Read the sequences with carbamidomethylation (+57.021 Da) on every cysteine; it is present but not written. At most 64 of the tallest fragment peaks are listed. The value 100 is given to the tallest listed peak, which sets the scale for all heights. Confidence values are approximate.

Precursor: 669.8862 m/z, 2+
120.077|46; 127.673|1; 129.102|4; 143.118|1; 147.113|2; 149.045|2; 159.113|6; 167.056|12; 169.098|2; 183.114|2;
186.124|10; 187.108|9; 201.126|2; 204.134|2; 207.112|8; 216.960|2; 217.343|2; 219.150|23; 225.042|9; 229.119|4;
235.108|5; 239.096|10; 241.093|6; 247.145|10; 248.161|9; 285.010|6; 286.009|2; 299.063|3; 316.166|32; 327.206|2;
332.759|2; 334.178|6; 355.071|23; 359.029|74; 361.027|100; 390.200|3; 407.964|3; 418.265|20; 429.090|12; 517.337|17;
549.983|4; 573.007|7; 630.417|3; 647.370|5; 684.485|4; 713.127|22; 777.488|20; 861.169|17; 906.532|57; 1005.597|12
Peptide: VSFVEFLVGITK
Confidence: near certain
Error: -1.2 ppm | Bonds covered: 9 of 11 | Protein: Calcineurin subunit B (PF3D7_1451700, Q8IKV9) | Location: 77-88 | Organism: Plasmodium falciparum | Neutral mass: 1337.758 Da | Order not fixed by the main ion series: V1-S2, G9-I10
Ions assigned:
120.077|46 <n/a>; 127.673|1 <n/a>; 129.102|4 <y(1)-H2O>; 143.118|1 <n/a>; 147.113|2 <y(1)>; 149.045|2 <n/a>; 159.113|6 <a(2)>; 167.056|12 <n/a>; 169.098|2 <b(2)-H2O>; 183.114|2 <n/a>;
186.124|10 <n/a>; 187.108|9 <b(2)>; 201.126|2 <n/a>; 204.134|2 <n/a>; 207.112|8 <n/a>; 216.960|2 <n/a>; 217.343|2 <n/a>; 219.150|23 <n/a>; 225.042|9 <n/a>; 229.119|4 <n/a>;
235.108|5 <n/a>; 239.096|10 <n/a>; 241.093|6 <n/a>; 247.145|10 <n/a>; 248.161|9 <y(2)>; 285.010|6 <n/a>; 286.009|2 <n/a>; 299.063|3 <n/a>; 316.166|32 <b(3)-H2O>; 327.206|2 <n/a>;
332.759|2 <n/a>; 334.178|6 <b(3)>; 355.071|23 <n/a>; 359.029|74 <n/a>; 361.027|100 <n/a>; 390.200|3 <int EFL>; 407.964|3 <n/a>; 418.265|20 <y(4)>; 429.090|12 <n/a>; 517.337|17 <y(5)>;
549.983|4 <n/a>; 573.007|7 <n/a>; 630.417|3 <y(6)>; 647.370|5 <n/a>; 684.485|4 <n/a>; 713.127|22 <n/a>; 777.488|20 <y(7)>; 861.169|17 <n/a>; 906.532|57 <y(8)>; 1005.597|12 <y(9)>

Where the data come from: The sample was sourced from Plasmodium falciparum 3D7. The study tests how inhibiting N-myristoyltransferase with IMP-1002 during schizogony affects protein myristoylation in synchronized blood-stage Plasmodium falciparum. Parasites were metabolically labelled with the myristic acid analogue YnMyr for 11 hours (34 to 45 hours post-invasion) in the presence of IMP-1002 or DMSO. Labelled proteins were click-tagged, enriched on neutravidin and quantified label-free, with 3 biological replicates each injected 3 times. The sample: strain: 3D7; material: schizont-stage parasites (saponin-lysed infected erythrocytes); treatment: vehicle (DMSO); time: 11 hours labelling, 34 to 45 hours post-invasion; medium: RPMI 1640 with Albumax II; extract: YnMyr-labelled proteins, neutravidin enriched. Cleaved with trypsin. Instrument | Q Exactive.